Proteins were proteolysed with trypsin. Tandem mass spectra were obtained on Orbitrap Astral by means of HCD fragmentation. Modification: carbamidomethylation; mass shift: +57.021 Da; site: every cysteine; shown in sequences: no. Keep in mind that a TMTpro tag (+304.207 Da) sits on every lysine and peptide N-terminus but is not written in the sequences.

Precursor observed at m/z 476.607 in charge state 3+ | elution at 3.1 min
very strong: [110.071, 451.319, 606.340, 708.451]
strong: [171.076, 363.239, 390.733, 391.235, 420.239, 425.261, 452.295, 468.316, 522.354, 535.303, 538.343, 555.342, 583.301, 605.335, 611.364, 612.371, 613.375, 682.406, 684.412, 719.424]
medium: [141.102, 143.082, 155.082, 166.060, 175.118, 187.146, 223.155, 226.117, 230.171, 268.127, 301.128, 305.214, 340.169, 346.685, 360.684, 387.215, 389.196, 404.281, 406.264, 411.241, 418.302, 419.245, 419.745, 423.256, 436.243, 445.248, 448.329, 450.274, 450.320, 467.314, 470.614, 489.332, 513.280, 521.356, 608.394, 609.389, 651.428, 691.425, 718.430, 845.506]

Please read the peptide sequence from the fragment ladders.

The precursor is at m/z 476.607, its charge is 3+, and its neutral mass is 1426.799 Da.

y ions: C-terminus first, starting mass water plus a proton (19.018):
y1 175.118: +156.100 = R
y3 425.261: +250.143 = a gap consistent with H + L/I
y4 538.343: +113.082 = L/I
y5 651.428: +113.085 = L/I
y6 708.451: +57.023 = G
y7 845.506: +137.055 = H
Last y ion to MH+: 582.30 = a gap consistent with D + Y, or F + M, or M + M(+15.99), after taking off the terminal +304.21

The b-ion series, read from the N-terminus, with a start of 1.007 (one proton):
b1 420.239: +419.232 = D with the terminal +304.21
b2 583.301: +163.062 = Y

Partial sequence: DYHGLL[250.143]R. Leu and Ile weigh the same, so both are written L.

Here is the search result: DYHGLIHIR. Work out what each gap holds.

HI accounts for the 250.143 gap (calc. 250.143).
The whole peptide comes to 1426.801 Da, against 1426.799 measured.

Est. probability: 99%
Ion assignments: immonium H at 110.071, y6 at 708.451, b2 at 583.301, b1 at 420.239, y4 at 538.343, y3 at 425.261, cleaved tag at 305.214, y7++ at 423.256, b3++ at 360.684, b4++ at 389.196, y1 at 175.118, y5 at 651.428, y7 at 845.506, y6-NH3 at 691.425